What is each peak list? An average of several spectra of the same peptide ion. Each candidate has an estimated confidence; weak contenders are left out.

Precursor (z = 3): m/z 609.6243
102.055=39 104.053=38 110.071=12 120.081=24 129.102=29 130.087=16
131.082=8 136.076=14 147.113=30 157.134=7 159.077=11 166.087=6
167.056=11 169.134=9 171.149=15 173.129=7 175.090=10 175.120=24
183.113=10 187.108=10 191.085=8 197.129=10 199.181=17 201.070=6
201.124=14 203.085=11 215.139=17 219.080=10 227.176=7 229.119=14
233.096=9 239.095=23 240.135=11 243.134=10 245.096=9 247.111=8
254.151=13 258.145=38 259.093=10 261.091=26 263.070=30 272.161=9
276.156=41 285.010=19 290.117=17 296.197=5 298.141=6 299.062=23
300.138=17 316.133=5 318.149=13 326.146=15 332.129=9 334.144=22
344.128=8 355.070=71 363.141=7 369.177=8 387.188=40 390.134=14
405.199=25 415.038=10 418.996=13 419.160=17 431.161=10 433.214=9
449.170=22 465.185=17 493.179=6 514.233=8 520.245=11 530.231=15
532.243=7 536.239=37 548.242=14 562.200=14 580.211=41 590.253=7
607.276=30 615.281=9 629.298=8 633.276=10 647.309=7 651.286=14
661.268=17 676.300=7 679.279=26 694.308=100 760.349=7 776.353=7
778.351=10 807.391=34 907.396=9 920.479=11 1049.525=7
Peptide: MSVM[+15.9949]DVVELISAMEEK [0.80]; M[+15.9949]SVMDVVELISAMEEK [0.20]
Protein match: Large ribosomal subunit protein bL12 (rplL, P0A7K2)
Peak annotations, taking the likeliest candidate: [(102.06, "immonium E"), (104.05, "immonium M"), (129.10, "y1-18"), (130.09, "y1-17"), (131.08, "internal SA-28"), (147.11, "y1"), (159.08, "internal SA"), (173.13, "internal IS-28"), (175.09, "internal AM-28"), (183.11, "internal IS-18"), (187.11, "internal SV"), (191.09, "a2"), (199.18, "internal LI-28"), (201.07, "b2-18"), (201.12, "internal IS"), (203.09, "internal AM"), (215.14, "internal EL-28"), (219.08, "b2"), (227.18, "internal LI"), (229.12, "internal VE"), (233.10, "internal ME-28"), (243.13, "internal EL"), (247.11, "internal VM[+15.9949]"), (254.15, "internal ISA-18"), (258.15, "y2-18"), (259.09, "internal EE"), (261.09, "internal ME"), (263.07, "internal M[+15.9949]D"), (272.16, "internal ISA"), (276.16, "y2"), (290.12, "internal SAM"), (300.14, "b3-18"), (316.13, "internal SVM[+15.9949]-18"), (318.15, "b3"), (332.13, "internal AME"), (334.14, "internal SVM[+15.9949]"), (387.19, "y3-18"), (390.13, "internal MEE"), (405.20, "y3"), (419.16, "internal SAME"), (449.17, "internal SVM[+15.9949]D"), (465.19, "b4"), (536.24, "y4"), (562.20, "b5-18"), (580.21, "b5"), (590.25, "y5-17"), (607.28, "y5"), (615.28, "b6-64"), (651.29, "a6"), (661.27, "b6-18"), (676.30, "y6-18"), (679.28, "b6"), (694.31, "y6"), (778.35, "b7"), (807.39, "y7"), (907.40, "b8"), (920.48, "y8"), (1049.53, "y9")]

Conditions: Sample species: Escherichia coli. The fragments were produced by HCD.